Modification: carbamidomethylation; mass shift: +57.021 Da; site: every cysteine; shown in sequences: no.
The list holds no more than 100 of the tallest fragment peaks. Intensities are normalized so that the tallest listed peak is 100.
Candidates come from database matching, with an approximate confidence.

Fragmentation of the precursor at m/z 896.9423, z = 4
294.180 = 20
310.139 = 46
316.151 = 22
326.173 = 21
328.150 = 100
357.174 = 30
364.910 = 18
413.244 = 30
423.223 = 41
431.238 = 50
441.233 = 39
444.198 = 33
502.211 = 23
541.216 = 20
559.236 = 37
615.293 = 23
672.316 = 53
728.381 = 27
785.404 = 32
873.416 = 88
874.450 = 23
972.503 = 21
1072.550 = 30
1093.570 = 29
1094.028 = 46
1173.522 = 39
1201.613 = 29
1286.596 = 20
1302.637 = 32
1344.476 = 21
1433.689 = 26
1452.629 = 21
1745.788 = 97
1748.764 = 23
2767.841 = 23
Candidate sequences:
  SDIQDILDSGEIIPETLPSQMTEAQQNTVHFK: fairly high, 90%
PTMs: none | Chemical formula: C154H246N40O56S | Monoisotopic mass: 3583.7352 Da | Error: +1.4 ppm | Matched intensity: 60% | Backbone bonds with an ion: 13 of 31 | From protein: PTS system glucose-specific EIICBA component (exp5, P35595) | Residues: 543-574 | Order taken from the database: S1-I3, Q4-D5, D8-E11, I13-L17, P18-Q20, A24-V29, F31-K32
Explained peaks:
mz,ion
294.180,y2
310.139,internal PET-H2O
316.151,b3
328.150,internal PET
357.174,internal DIQ
431.238,y3
441.233,internal IPET
541.216,b5-H2O
559.236,b5
672.316,b6
728.381,y6-NH3
785.404,b7
873.416,y15 2+
1072.550,y9
1173.522,b11
1201.613,y10
1286.596,b12
1302.637,y11
1433.689,y12

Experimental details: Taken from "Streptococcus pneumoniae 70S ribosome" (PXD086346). Sample origin: Streptococcus pneumoniae TIGR4. The sample: strain: TIGR4; material: purified 70S ribosome; genotype: wild type; extract: in-gel trypsin digest, three gel slices. Enzyme used for proteolysis: trypsin. Source instrument: Q Exactive HF.